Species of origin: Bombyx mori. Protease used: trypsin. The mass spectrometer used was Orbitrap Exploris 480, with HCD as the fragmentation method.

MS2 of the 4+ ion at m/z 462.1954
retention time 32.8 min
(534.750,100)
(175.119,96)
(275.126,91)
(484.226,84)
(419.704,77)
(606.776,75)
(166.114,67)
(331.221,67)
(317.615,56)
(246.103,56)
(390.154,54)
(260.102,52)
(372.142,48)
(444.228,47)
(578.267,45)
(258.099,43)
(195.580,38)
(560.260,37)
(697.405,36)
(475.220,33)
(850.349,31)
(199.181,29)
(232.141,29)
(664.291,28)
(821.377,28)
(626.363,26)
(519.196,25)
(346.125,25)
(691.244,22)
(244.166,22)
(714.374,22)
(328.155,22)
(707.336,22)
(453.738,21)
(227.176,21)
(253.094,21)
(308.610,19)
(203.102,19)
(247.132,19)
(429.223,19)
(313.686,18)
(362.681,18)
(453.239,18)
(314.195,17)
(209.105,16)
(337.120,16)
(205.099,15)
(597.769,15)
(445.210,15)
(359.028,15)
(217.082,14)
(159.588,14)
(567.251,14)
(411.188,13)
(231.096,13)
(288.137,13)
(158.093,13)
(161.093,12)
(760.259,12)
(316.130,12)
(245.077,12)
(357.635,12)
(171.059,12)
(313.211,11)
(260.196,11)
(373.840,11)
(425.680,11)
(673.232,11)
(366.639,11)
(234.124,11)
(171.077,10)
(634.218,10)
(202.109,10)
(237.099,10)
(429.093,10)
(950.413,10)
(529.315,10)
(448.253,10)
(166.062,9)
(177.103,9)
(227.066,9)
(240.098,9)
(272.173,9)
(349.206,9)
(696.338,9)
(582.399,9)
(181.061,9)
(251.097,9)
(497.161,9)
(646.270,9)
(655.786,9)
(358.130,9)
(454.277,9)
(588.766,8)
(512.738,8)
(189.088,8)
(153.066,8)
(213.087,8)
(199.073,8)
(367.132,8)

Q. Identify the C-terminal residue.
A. Residue: arginine (R).

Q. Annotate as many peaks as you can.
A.
  175.119 y1+ +R
  331.221 y2+ +R
  166.114 y2++
  362.681 y5++ +FMD
  419.704 y6++ +N
  484.226 y7++ +E
  534.750 y8++ +T
  578.267 y9++ +S
  606.776 y10++ +G
  664.291 y11++ +D
  275.126 b2+ +HH
  390.154 b3+ +D
  195.580 b3++
  519.196 b4+ +E
  260.102 b4++
  634.218 b5+ +D
  317.615 b5++
  691.244 b6+ +G
  346.125 b6++
  158.093 y1-NH3+
  313.211 y2-H2O+
  314.195 y2-NH3+
  429.223 y3-NH3+
  560.260 y4-NH3+
  707.336 y5-NH3+
  821.377 y6-NH3+
  411.188 y6-NH3++
  950.413 y7-NH3+
  475.220 y7-H2O++
  597.769 y10-H2O++
  372.142 b3-H2O+
  251.097 b4-H2O++
  308.610 b5-H2O++
  673.232 b6-H2O+
  337.120 b6-H2O++
  247.132 a2+
  161.093 internal ST-CO
  171.077 internal ST-H2O
  189.088 internal ST
  203.102 internal TE-CO
  213.087 internal TE-H2O
  217.082 internal DE-CO
  227.066 internal DE-H2O
  231.096 internal TE
  245.077 internal DE
  253.094 internal HD
  497.161 internal HDED

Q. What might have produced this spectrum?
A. HHDEDGSTENFMDRR
Certainty: 0.99

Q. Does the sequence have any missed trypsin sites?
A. Count: 1. Location: after R14.